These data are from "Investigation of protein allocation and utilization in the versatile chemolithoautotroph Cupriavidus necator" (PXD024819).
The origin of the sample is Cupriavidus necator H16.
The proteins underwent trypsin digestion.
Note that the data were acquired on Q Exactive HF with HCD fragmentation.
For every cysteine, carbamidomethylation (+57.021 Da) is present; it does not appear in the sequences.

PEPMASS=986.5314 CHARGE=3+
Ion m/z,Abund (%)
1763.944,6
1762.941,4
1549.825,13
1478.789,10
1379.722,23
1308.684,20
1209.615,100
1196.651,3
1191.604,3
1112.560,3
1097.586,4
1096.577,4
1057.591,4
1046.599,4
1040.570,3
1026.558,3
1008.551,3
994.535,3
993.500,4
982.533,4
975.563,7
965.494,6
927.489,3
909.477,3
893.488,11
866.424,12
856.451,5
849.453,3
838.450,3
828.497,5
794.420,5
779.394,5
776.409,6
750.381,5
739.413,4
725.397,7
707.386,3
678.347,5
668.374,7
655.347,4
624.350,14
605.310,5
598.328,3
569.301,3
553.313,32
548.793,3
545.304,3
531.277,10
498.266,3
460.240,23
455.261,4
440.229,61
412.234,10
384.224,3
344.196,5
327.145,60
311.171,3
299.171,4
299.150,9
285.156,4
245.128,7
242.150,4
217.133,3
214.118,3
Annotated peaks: y4 460.240; y5 +A 531.277; y6 +F 678.347; y7 +T 779.394; y8 +S 866.424; y9 +V 965.494; y10 +F 1112.560; y11 +P 1209.615; y11²⁺ 605.310; y12 +V 1308.684; y13 +A 1379.722; y14 +V 1478.789; y15 +A 1549.825; y18 +GGV 1762.941; b2 +(+26.02)-NW 327.145; b3 +L 440.229; b4 +I 553.313; b5 +A 624.350; b6 +T 725.397; b9 +SVA 982.533; b11 +GG 1096.577; y11-H2O 1191.604; b6-H2O 707.386; b7-H2O 794.420; b8-H2O 893.488; a2 299.150; a3 412.234; internal GGV 214.118; internal PF-CO 217.133; internal AVA 242.150; internal PF 245.128; internal VAGG 285.156; internal VPF 344.196; b11 iso1 1097.586; y18 iso1 1763.944
Call: (+26.02)-NWLIATSVAGGVGGVAVAVPFVSTFAPSEK
Estimated probability: 0.90
Lower-ranked matches: n/a
Mods: an acetaldehyde adduct on the N-terminus | Calculated monoisotopic mass: 2956.5698 Da | Error: +0.9 ppm | Backbone bonds with an ion: 20 of 29 | Measured neutral mass: 2956.572 Da | Order not shown by the fragments: N1-W2, S7-A9, G13-V15, P27-K30